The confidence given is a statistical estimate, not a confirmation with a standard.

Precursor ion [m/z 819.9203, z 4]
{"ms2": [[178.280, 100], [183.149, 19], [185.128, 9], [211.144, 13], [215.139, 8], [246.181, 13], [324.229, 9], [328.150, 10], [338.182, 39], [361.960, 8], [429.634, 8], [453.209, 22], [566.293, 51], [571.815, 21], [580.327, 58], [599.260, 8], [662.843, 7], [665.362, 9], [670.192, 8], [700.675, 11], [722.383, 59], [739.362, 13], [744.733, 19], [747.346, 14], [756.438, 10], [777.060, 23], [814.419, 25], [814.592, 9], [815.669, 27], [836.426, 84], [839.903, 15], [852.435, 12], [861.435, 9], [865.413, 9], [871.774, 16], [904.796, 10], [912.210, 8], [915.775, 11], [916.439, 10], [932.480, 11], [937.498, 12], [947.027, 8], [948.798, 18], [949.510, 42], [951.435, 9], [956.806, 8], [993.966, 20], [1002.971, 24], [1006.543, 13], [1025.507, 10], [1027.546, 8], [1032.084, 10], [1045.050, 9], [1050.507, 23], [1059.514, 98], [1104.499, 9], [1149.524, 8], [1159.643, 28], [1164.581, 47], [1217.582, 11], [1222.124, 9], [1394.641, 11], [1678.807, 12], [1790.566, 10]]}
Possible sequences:
1) EGHFLYIDEINM[+15.9949]AKPETLPILNGVLDYR [0.90]
Precursor error: -0.5 ppm
Explained intensity: 62%
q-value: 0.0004
Organism: Bacillus subtilis
Measured neutral mass: 3275.652 Da
Annotated peaks:
ion	m/z
y2+	338.182
y3+	453.209
y4+	566.293
y5+	665.362
y6+	722.383
y7+	836.426
y8+	949.510
y10+	1159.643
y10++	580.327
b6+	747.346
b9+	1104.499
b10+	1217.582
b17++	1002.971
b18++	1059.514
b20++	1164.581
b21+++	814.419
b22+++	852.435
y8-NH3+	932.480
y10-NH3++	571.815
b17-H2O++	993.966
b18-H2O++	1050.507
prec-NH3++++	815.669
int LP-CO	183.149
int LP	211.144
int TL	215.139
int LPI	324.229
int PET	328.150

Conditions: The analysed material came from Bacillus subtilis subsp. subtilis str. 168. Conditions of this sample: strain: 168; material: cells, soluble proteome; treatment: in-cell crosslinking with DSSO; extract: crosslinked peptides enriched by cation exchange and size exclusion chromatography. Proteins were digested with trypsin. Instrument: Orbitrap Fusion Lumos.